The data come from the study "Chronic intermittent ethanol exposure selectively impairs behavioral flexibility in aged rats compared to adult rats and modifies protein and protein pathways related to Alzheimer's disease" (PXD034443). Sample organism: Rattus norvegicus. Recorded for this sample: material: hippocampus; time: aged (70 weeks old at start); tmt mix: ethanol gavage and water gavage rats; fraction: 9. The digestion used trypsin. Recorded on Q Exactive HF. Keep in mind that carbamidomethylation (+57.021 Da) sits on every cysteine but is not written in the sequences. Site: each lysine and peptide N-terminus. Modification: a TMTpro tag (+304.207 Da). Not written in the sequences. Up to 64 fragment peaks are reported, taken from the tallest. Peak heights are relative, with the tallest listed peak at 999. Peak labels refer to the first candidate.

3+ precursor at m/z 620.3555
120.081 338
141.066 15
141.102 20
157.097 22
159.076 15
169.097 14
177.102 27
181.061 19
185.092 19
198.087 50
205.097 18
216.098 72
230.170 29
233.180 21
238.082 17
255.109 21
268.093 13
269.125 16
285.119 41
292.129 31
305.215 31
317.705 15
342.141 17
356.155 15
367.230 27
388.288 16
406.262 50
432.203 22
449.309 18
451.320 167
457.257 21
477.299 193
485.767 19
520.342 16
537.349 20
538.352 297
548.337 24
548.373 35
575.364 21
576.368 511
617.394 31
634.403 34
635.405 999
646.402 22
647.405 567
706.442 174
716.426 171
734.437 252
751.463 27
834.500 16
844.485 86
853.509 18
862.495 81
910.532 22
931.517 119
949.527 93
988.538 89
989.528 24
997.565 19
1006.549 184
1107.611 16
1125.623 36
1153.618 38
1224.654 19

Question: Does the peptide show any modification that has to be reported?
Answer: No.

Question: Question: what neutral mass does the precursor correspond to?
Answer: 1858.045 Da = 3 × (m/z − 1.00728).

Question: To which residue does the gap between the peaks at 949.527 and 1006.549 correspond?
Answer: The peaks are 57.022 apart, matching glycine (G) with residue mass 57.021.

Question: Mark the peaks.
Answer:
y1 +K 451.320
y2 +S 538.352
y3 +P 635.405
y4 +A 706.442
y5 +F 853.509
y6 +G 910.532
y7 +S 997.565
y8 +Q 1125.623
b1 +T 406.262
b2 +A 477.299
b3 +V 576.368
b4 +A 647.405
b5 +S 734.437
b6 +Q 862.495
b7 +S 949.527
b8 +G 1006.549
b9 +F 1153.618
b10 +A 1224.654
y2-H2O 520.342
y3-H2O 617.394
y8-H2O 1107.611
b5-H2O 716.426
b6-H2O 844.485
b7-H2O 931.517
b8-H2O 988.538
b8-NH3 989.528
a2 449.309
a3 548.373
a6 834.500
int. AS-H2O 141.066
int. AP-CO 141.102
int. PS-CO 157.097
int. AS 159.076
int. AP 169.097
int. GF-CO 177.102
int. PS 185.092
int. SQ-H2O 198.087
int. GF 205.097
int. SQ 216.098
int. SGF 292.129
Imm-F 120.081
cleaved tag 305.215

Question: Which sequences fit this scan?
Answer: TAVASQSGFAPSK [0.99]

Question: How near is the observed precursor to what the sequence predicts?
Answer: The theoretical m/z is 620.3555, which gives an error of +0.1 ppm.

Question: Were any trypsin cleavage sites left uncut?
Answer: No.

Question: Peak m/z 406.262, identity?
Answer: Assignment for m/z 406.262: b1, i.e. the first residue (T), charge 1+.